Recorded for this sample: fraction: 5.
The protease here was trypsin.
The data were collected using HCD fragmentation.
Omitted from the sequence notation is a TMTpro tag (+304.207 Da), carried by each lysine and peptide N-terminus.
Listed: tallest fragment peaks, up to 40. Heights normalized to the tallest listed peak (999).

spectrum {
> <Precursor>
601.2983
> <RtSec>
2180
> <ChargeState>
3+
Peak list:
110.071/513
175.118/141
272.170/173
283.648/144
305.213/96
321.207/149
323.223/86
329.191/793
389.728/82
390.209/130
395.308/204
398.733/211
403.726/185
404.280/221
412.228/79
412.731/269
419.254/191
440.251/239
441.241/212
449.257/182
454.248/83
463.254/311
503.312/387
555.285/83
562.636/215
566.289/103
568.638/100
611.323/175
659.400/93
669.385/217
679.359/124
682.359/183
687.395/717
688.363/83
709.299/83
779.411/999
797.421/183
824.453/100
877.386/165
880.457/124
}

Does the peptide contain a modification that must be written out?
Yes, it has phosphorylation on T12.

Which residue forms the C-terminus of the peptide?
Arginine, i.e. R.

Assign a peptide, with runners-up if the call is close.
PTPSHTPAGAAT[Phospho]PGR
Posterior probability: 99%

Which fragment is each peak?
* 779.41 = y9-H3PO4
* 329.19 = y3
* 687.40 = b4
* 110.07 = imm(H)
* 503.31 = b2
* 463.25 = b6^2+
* 412.73 = b5^2+
* 669.39 = b4-H2O
* 403.73 = b5-H2O^2+
* 682.36 = y8-H3PO4
* 611.32 = b10^2+
* 877.39 = y9
* 175.12 = y1
* 390.21 = y9-H3PO4^2+
* 880.46 = y10-H3PO4
* 824.45 = b5
* 568.64 = prec-H3PO4^3+
* 305.21 = whole tag
* 659.40 = a4
* 688.36 = b12-H3PO4^2+
* 709.30 = y7
* 454.25 = b6-H2O^2+
* 412.23 = y4-H3PO4

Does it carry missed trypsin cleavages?
No missed cleavages.

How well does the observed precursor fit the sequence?
The deviation from the calculated m/z of 601.3021 is -6.3 ppm.